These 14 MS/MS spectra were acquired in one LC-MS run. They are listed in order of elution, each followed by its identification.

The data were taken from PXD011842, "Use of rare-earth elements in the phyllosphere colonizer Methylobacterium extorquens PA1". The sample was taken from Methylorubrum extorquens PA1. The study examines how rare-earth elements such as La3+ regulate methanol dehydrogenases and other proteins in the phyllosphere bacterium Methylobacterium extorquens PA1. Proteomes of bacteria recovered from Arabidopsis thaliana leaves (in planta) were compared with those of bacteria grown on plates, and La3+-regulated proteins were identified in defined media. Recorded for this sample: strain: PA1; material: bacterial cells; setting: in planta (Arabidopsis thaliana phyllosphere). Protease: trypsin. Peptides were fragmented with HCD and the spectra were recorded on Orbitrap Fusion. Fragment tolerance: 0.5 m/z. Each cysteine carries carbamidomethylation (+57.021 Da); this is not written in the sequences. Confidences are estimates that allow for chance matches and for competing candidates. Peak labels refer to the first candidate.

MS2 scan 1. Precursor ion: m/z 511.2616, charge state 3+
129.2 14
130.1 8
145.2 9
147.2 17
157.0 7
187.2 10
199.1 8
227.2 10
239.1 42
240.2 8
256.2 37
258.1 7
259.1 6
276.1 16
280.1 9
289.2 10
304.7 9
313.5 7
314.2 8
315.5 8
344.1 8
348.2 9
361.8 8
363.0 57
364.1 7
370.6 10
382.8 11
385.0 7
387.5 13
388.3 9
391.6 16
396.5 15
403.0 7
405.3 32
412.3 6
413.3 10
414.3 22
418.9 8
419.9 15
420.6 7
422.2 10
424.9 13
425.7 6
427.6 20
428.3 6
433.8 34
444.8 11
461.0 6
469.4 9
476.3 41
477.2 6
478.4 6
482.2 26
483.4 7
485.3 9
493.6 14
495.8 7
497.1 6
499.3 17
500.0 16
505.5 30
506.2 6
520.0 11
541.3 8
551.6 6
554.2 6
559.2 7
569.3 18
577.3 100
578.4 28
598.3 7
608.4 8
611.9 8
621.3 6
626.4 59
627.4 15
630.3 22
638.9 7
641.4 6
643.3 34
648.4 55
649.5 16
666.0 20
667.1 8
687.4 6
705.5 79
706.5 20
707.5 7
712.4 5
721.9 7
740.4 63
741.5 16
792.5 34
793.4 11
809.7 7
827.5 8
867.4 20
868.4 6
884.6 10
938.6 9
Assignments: y1 (147.2); y2 (276.1); y3 (363.0); y4 (476.3); y5 (577.3); y5^2 (289.2); y6 (648.4); y7 (705.5); y8 (792.5); y13^2 (638.9); b2 (256.2); b5 (569.3); b6 (626.4); b7 (740.4); b7^2 (370.6); b8 (827.5); b8^2 (414.3); b9 (884.6); y7-H2O (687.4); b8-H2O^2 (405.3); b9-H2O^2 (433.8); b10-H2O^2 (469.4); a5 (541.3); a6 (598.3); b4 or y10^2 (482.2); parent-H2O^3 (505.5); y3 iso1 (364.1); y4 iso1 (477.2); y5 iso1 (578.4); b6 iso1 (627.4); y6 iso1 (649.5); y7 iso1 (706.5); b7 iso1 (741.5); y8 iso1 (793.4)
Leading candidate: VRPESGNSGATLSEK, probability 0.99

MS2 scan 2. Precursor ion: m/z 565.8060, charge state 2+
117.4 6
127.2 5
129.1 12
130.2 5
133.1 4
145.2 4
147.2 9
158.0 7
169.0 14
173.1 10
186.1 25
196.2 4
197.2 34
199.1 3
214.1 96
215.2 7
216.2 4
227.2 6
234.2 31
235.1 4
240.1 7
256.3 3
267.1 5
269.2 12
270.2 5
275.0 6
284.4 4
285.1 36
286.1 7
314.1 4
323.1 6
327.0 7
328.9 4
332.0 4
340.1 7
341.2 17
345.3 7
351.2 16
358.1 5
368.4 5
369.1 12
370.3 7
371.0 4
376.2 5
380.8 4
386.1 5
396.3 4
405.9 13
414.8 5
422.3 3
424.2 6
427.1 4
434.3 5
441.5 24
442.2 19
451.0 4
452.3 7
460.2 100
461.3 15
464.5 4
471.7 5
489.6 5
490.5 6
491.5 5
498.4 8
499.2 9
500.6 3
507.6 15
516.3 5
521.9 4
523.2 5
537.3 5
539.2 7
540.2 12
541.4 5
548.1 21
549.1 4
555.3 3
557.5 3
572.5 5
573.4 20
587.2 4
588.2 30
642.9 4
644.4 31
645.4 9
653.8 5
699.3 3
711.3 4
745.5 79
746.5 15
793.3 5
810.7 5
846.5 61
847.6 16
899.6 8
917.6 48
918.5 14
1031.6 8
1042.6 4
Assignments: y1 (147.2); y2 (234.2); y4 (460.2); y5 (573.4); y6 (644.4); y7 (745.5); y8 (846.5); y9 (917.6); y10 (1031.6); b2 (214.1); b3 (285.1); y1-H2O (129.1); y3-H2O (345.3); y4-H2O (442.2); y9-H2O (899.6); b2-H2O (196.2); b2-NH3 (197.2); b3-H2O (267.1); b4-NH3 (369.1); b6-H2O (540.2); a2 (186.1); y4 iso1 (461.3); y6 iso1 (645.4); y7 iso1 (746.5); y8 iso1 (847.6); y9 iso1 (918.5)
Leading candidate: VNATTALPESK, probability 0.99

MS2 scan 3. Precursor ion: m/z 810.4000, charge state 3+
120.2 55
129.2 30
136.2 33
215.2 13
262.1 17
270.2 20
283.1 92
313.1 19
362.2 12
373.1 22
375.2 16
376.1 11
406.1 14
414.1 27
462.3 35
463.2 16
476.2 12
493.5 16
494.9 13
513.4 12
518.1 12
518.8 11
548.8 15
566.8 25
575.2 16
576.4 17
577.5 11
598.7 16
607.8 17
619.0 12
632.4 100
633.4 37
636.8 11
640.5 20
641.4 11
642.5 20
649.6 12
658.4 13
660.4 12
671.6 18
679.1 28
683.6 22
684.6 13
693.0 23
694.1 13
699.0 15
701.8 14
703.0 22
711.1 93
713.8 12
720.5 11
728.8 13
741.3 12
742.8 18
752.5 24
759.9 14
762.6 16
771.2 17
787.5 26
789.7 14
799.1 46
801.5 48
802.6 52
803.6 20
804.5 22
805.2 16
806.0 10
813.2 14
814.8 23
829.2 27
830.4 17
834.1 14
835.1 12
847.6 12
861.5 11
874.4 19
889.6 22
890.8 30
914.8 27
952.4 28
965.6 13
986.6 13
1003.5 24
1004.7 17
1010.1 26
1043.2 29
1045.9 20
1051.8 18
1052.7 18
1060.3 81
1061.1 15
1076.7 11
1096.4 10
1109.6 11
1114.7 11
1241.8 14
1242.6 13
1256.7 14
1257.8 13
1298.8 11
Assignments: y2 (262.1); y3 (375.2); y4 (462.3); y5 (575.2); y6 (632.4); y8 (802.6); y9 (889.6); y10 (1003.5); y20^2 (1060.3); b12^2 (713.8); a2 (283.1); imm. F (120.2); imm. Y (136.2); y6 iso1 (633.4); y8 iso1 (803.6); y10 iso1 (1004.7)
Leading candidate: FYTDRPEQGFGQNSGLGLSISR, probability 0.99

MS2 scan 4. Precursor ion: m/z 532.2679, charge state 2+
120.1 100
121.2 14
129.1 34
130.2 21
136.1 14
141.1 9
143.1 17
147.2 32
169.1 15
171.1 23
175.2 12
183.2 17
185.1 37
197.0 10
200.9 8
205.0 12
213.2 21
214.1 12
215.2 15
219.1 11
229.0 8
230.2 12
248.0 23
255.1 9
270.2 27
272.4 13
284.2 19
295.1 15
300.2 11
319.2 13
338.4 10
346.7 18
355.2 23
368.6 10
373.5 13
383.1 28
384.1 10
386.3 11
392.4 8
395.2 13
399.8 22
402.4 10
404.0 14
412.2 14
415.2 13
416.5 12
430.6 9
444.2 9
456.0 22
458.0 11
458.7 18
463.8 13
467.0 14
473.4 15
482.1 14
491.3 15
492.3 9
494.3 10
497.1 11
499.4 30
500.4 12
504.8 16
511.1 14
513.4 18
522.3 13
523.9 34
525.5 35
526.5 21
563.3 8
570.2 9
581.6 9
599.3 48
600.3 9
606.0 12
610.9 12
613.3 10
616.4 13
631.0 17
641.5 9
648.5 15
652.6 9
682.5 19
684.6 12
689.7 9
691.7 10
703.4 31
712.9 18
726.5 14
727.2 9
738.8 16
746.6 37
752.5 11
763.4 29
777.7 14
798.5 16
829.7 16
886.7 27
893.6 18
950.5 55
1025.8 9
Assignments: y1 (147.2); y2 (248.0); y3 (395.2); y5 (599.3); y6 (746.6); y7 (893.6); y8 (950.5); b2 (171.1); b5 (522.3); y1-H2O (129.1); b7-H2O (798.5); a2 (143.1); b3-H2O or y5^2 (300.2); imm. F (120.1); y5 iso1 (600.3)
Leading candidate: LGFM[+15.9949]GFFTK, probability 0.99

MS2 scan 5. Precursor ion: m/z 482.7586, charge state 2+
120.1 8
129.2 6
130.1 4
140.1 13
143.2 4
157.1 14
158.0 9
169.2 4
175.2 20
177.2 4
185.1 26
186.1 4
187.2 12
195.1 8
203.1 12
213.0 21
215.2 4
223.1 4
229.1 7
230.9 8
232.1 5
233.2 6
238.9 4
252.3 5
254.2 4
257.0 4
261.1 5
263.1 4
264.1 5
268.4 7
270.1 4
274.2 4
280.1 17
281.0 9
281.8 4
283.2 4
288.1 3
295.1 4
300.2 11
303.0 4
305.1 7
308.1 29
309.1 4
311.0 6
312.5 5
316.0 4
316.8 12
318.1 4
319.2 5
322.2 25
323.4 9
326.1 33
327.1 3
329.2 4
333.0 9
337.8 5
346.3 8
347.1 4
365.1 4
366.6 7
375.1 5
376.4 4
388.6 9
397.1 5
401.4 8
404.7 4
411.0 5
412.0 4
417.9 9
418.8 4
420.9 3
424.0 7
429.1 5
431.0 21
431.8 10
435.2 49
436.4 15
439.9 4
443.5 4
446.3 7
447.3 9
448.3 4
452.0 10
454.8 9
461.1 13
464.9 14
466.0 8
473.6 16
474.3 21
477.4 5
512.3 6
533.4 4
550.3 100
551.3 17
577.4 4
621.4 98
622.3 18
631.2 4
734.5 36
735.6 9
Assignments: y1 (175.2); y2 (322.2); y3 (435.2); y4 (550.3); y5 (621.4); y6 (734.5); y1-H2O (157.1); b2-H2O (213.0); b3-H2O (326.1); b5-H2O (512.3); a2 (203.1); imm. F (120.1); y3 iso1 (436.4); y4 iso1 (551.3); y5 iso1 (622.3); y6 iso1 (735.6)
Leading candidate: ETLADLFR, probability 0.99

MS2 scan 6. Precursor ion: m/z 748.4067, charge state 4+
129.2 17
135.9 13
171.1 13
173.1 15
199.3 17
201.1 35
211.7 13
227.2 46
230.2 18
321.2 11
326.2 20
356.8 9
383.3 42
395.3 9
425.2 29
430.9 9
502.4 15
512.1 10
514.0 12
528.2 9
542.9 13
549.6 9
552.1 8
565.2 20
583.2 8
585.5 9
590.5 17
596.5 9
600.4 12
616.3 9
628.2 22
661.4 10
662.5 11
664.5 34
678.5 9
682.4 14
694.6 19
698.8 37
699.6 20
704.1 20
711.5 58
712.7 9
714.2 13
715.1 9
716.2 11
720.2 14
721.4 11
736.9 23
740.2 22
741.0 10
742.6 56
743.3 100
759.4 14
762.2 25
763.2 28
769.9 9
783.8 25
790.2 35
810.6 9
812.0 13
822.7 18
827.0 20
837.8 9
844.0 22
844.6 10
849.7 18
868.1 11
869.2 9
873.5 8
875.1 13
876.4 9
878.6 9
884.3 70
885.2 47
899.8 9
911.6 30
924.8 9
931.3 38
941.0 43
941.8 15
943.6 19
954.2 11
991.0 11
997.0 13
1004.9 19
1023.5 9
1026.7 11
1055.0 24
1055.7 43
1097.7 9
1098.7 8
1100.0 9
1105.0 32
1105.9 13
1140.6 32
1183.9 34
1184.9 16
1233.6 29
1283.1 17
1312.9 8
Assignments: y7 (711.5); y8 (810.6); y9 (911.6); y10 (1026.7); y10^2 (514.0); y11 (1097.7); y15^2 (762.2); y17^2 (884.3); y18^2 (941.0); y19^2 (1004.9); y21^2 (1105.0); y23^2 (1183.9); y24^2 (1233.6); y25^2 (1283.1); y27^3 (931.3); b2 (201.1); a2 (173.1); y7 iso1 (712.7); y11 iso1 (1098.7)
Leading candidate: ISPEVVSAVTQIDEPSKLADTVGSHLAVK, probability 0.99

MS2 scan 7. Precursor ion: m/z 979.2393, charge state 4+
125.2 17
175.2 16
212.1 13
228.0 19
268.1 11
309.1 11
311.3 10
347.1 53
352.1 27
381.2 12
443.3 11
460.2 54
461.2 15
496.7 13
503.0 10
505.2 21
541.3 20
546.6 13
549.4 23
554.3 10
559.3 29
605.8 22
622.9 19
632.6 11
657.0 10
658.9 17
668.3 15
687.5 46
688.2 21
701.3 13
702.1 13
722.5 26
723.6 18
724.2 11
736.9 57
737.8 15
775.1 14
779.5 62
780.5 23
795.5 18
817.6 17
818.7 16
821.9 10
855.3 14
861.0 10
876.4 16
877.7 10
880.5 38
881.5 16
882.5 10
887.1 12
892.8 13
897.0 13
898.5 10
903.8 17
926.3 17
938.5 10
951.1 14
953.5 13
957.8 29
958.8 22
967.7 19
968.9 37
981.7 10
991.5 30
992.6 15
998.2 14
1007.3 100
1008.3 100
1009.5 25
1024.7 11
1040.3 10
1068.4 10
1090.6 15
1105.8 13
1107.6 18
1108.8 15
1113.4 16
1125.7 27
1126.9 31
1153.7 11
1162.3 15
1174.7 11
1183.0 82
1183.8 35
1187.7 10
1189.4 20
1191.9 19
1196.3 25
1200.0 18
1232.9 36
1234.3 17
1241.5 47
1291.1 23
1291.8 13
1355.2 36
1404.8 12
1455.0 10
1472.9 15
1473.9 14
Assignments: y1 (175.2); y3 (347.1); y4 (460.2); y5 (559.3); y6 (722.5); y7 (779.5); y8 (880.5); y9 (1008.3); y10 (1107.6); y15^2 (817.6); b9^2 (549.4); b10^2 (622.9); b11^2 (687.5); b12^2 (736.9); b17^2 (1007.3); b21^2 (1191.9); b22^2 (1241.5); y4-NH3 (443.3); y5-H2O (541.3); y10-NH3 (1090.6); b17-H2O^2 (998.2); y4 iso1 (461.2); y7 iso1 (780.5); y8 iso1 (881.5); y9 iso1 (1009.5); y10 iso1 (1108.8)
Leading candidate: FDPNRHQAMFEVPNTEVPNGTVVQVVQTGYVIGDR, probability 0.99

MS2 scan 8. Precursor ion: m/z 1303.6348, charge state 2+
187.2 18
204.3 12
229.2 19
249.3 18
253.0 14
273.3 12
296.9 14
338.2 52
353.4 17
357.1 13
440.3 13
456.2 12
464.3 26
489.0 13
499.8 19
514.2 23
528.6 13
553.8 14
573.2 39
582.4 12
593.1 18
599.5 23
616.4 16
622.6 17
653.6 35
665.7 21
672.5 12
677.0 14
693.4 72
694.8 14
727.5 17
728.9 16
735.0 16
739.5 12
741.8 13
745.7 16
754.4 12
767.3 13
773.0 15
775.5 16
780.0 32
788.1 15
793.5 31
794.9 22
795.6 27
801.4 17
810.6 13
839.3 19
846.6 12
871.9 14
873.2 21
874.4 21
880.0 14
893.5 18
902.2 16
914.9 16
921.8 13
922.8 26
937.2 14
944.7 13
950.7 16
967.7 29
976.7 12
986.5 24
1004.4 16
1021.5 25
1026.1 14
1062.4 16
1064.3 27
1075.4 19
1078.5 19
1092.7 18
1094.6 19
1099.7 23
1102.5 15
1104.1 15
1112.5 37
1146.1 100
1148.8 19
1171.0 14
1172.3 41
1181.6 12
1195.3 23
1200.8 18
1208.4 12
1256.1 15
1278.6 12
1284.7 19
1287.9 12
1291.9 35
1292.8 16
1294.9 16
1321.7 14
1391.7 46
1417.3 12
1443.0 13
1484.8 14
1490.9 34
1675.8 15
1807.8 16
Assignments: y2 (338.2); y5 (693.4); y7 (893.5); y8 (1021.5); y12 (1391.7); y13 (1490.9); b5 (599.5); b7 (801.4); y14-H2O^2 (793.5); b5-NH3 (582.4); b9-NH3 (986.5); b10-NH3 (1099.7); b12-H2O (1284.7); a8 (874.4); parent-H2O^2 (1294.9)
Leading candidate: AWINNAMTTIVSPADQVTPEEYR, probability 0.90

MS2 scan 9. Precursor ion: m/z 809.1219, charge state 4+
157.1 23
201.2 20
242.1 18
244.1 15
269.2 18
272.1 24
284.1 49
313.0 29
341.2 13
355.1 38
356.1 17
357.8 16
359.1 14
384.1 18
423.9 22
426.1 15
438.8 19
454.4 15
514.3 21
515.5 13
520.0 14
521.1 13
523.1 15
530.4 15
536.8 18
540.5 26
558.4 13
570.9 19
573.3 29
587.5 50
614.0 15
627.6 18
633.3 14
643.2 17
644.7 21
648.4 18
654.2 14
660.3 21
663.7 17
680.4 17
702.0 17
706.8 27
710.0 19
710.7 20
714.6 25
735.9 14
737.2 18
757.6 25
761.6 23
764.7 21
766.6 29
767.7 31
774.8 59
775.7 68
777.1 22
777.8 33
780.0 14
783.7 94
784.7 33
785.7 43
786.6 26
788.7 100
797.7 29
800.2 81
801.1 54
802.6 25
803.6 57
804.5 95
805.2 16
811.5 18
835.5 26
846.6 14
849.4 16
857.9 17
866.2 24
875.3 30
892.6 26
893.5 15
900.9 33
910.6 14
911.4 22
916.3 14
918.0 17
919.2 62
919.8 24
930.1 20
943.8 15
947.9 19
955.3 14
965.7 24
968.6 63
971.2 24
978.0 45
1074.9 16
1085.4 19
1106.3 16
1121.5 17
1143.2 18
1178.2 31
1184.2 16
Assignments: y4 (426.1); y5 (573.3); y6 (660.3); y15^2 (875.3); y16^2 (919.2); y17^2 (968.6); b2 (242.1); b4 (384.1); y1-H2O or b3^2 (157.1); parent-H2O^4 (804.5)
Leading candidate: LQAACGIAPADVMVSTVENTDEDWSFGHGR, probability 0.99

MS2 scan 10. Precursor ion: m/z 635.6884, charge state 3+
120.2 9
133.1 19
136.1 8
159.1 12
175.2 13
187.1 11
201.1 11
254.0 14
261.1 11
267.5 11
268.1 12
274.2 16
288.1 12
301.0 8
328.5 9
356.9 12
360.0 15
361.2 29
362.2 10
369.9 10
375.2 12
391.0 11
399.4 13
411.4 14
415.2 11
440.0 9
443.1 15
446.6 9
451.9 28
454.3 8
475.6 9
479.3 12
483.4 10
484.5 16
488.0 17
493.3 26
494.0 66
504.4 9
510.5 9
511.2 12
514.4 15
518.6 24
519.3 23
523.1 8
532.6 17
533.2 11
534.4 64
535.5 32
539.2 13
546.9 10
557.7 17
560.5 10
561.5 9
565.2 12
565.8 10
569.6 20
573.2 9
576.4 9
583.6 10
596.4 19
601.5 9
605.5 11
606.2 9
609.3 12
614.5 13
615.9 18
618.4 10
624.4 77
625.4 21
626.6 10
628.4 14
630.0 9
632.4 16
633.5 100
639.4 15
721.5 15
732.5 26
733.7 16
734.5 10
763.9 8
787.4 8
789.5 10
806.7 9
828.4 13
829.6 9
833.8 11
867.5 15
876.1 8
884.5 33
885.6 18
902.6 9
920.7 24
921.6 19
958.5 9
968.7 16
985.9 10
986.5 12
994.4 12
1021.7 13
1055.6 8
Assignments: y1 (175.2); y2 (274.2); y4 (534.4); y5 (633.5); y6 (732.5); y8 (920.7); y9 (1021.7); b4 (454.3); b6 (624.4); b7 (721.5); b8 (884.5); b5-H2O or b9^2 (493.3); b5 or y9^2 (511.2); imm. Y (136.1); b6 iso1 (625.4); y6 iso1 (733.7); b8 iso1 (885.6)
Leading candidate: LPNEGLPYTSTVVFLVR, probability 0.99

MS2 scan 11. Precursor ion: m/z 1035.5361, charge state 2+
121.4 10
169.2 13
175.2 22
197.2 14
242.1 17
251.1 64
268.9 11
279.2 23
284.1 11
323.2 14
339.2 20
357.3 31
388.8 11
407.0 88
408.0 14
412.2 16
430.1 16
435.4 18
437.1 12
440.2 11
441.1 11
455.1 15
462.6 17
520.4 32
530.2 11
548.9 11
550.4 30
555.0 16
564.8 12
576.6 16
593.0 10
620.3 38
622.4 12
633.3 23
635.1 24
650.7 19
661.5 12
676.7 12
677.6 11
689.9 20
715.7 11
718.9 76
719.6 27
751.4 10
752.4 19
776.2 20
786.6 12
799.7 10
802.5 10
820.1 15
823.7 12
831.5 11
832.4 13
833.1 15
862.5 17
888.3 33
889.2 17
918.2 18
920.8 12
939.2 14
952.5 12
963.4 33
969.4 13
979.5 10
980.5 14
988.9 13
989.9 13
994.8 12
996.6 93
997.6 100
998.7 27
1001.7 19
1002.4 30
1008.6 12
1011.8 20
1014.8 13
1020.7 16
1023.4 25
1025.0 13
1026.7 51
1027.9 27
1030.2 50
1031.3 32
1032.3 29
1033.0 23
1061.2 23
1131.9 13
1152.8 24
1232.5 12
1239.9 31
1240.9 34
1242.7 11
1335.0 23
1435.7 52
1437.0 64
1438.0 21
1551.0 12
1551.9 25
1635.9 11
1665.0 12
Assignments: y1 (175.2); y3 (435.4); y4 (550.4); y6 (786.6); y8 (996.6); y10 (1152.8); y11 (1239.9); y11^2 (620.3); y13 (1435.7); y13^2 (718.9); y14 (1551.0); y14^2 (776.2); b2 (279.2); b3 (407.0); b4 (520.4); b7 (831.5); b15 (1635.9); a2 (251.1); parent-H2O^2 (1026.7); b3 iso1 (408.0)
Leading candidate: DYQLDPVSGVPLHVDFLR, probability 0.99

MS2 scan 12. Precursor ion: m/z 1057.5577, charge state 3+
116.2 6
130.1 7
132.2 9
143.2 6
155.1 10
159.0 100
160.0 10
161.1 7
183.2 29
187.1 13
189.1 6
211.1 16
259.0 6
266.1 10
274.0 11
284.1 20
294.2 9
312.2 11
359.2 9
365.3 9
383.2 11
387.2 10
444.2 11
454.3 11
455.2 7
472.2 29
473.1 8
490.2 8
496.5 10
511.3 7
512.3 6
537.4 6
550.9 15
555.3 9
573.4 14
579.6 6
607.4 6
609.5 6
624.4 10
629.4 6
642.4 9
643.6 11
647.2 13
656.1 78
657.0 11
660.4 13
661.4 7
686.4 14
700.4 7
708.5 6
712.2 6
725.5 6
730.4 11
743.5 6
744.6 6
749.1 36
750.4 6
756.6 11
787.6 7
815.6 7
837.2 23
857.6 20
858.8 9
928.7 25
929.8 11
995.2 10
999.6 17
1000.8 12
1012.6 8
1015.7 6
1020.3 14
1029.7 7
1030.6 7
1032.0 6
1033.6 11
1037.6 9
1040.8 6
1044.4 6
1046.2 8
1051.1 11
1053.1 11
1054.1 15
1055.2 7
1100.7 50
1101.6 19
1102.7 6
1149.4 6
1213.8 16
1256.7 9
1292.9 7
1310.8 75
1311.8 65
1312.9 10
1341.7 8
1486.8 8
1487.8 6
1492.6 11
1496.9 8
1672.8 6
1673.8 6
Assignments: y2 (284.1); y3 (383.2); y4 (496.5); y5 (609.5); y6 (756.6); y7 (857.6); y8 (928.7); y9 (999.6); y10 (1100.7); y10^2 (550.9); y11 (1213.8); y11^2 (607.4); y12 (1310.8); y12^2 (656.1); y13 (1496.9); y13^2 (749.1); y28^3 (995.2); b2 (189.1); b5 (490.2); b7 (660.4); y1-NH3 (130.1); y3-H2O (365.3); y12-H2O (1292.9); b5-H2O (472.2); b7-H2O (642.4); b8-H2O (743.5); imm. W (159.0); b5-H2O iso1 (473.1); b7 iso1 (661.4); y7 iso1 (858.8); y8 iso1 (929.8); y9 iso1 (1000.8); y10 iso1 (1101.6); y12 iso1 (1311.8)
Leading candidate: STPGFGITLTNQAGEEAWPITAATFILVHK, probability 0.99

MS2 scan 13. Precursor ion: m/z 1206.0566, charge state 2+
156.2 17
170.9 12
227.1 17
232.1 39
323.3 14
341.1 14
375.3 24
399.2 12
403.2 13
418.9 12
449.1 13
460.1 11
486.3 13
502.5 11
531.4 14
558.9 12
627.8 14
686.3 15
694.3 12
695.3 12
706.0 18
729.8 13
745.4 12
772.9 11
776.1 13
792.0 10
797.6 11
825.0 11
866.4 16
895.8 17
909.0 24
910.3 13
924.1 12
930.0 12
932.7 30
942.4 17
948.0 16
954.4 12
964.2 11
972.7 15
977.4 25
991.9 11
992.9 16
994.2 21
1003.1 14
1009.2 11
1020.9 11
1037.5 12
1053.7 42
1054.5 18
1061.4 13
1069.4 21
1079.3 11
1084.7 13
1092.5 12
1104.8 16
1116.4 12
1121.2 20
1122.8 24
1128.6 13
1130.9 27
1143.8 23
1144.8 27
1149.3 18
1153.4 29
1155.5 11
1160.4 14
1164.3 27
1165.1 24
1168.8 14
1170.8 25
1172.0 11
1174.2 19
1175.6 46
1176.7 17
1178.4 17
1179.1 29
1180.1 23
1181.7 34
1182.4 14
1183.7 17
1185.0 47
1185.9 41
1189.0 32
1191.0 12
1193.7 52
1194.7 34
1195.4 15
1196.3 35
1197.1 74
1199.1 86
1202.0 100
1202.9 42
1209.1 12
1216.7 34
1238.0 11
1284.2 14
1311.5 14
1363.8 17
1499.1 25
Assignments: y2 (232.1); y6 (694.3); y9 (1053.7); y10 (1216.7); y11 (1363.8); y20^2 (1121.2); y21^2 (1170.8); parent-H2O^2 (1197.1); y9 iso1 (1054.5)
Leading candidate: AVTSVDGMTADFYPFDMAFLGR, probability 0.90

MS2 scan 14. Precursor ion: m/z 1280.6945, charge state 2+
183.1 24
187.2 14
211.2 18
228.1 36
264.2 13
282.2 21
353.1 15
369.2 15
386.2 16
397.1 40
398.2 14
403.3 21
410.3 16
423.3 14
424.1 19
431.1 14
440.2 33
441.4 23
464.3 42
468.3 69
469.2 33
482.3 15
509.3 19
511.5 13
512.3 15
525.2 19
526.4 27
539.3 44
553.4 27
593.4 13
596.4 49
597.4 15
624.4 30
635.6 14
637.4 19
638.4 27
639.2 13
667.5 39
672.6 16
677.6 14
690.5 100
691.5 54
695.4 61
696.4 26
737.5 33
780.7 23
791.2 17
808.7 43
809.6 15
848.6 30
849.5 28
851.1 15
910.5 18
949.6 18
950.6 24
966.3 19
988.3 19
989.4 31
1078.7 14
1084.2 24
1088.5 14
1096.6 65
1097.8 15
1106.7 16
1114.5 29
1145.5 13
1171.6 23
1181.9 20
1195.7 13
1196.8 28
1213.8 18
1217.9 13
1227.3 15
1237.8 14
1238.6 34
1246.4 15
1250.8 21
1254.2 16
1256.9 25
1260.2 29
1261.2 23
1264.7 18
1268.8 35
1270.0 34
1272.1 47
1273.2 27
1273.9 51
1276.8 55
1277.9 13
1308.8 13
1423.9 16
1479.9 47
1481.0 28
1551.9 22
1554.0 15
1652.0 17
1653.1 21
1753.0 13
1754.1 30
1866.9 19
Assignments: y4 (464.3); y5 (593.4); y6 (690.5); y8 (848.6); y9 (949.6); y10 (1096.6); y11 (1195.7); y12 (1308.8); y14 (1479.9); y16 (1652.0); y17 (1753.0); y23^2 (1196.8); b3 (282.2); b4 (468.3); b5 (539.3); b6 (596.4); b7 (695.4); b8 (808.7); y10-H2O (1078.7); b3-H2O (264.2); a5 (511.5); a7 (667.5); parent-H2O^2 (1272.1); b6 iso1 (597.4); y6 iso1 (691.5); b7 iso1 (696.4); b8 iso1 (809.6); y14 iso1 (1481.0); y16 iso1 (1653.1)
Leading candidate: APLWAGVLTTAGNLVFTGTPEGFLK, probability 0.99